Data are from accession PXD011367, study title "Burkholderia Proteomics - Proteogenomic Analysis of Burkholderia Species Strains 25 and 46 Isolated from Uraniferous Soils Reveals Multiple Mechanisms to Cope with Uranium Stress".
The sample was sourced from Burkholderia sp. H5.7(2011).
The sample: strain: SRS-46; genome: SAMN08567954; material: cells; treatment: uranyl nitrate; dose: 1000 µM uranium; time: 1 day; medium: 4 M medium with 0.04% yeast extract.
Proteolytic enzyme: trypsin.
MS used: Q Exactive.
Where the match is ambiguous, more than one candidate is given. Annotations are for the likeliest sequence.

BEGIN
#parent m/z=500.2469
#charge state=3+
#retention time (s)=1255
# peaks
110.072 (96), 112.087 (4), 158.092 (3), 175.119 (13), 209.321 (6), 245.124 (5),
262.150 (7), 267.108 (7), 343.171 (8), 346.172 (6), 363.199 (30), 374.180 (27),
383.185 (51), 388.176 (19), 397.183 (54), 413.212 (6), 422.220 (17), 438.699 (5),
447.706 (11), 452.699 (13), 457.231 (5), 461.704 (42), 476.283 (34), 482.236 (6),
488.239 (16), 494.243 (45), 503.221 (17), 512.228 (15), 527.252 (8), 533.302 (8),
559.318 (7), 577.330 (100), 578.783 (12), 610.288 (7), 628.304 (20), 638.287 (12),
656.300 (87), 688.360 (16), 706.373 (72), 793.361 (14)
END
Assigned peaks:
y5: 577.33
H immonium: 110.07
b6: 656.30
y6: 706.37
b7++: 397.18
parent-H2O+++: 494.24
b8++: 461.70
y4: 476.28
y3: 363.20
a6: 628.30
b7-H2O++: 388.18
y7++: 422.22
b9-H2O++: 503.22
y6-H2O: 688.36
b9++: 512.23
b7: 793.36
y1: 175.12
b8-H2O++: 452.70
b6-H2O: 638.29
y10++: 578.78
b3: 343.17
b5: 527.25
b11-H2O++: 610.29
y2: 262.15
int. EH: 267.11
y5-H2O: 559.32
y7-H2O++: 413.21
y3-NH3: 346.17
y12+++: 457.23
y2-NH3: 245.12
R-NH3 immonium: 112.09
y1-NH3: 158.09
Best hit: EGRPSEHETLTSR (prob. 0.99)
Mods: none; Mass error: +1.1 ppm; Bonds covered: 10 of 12; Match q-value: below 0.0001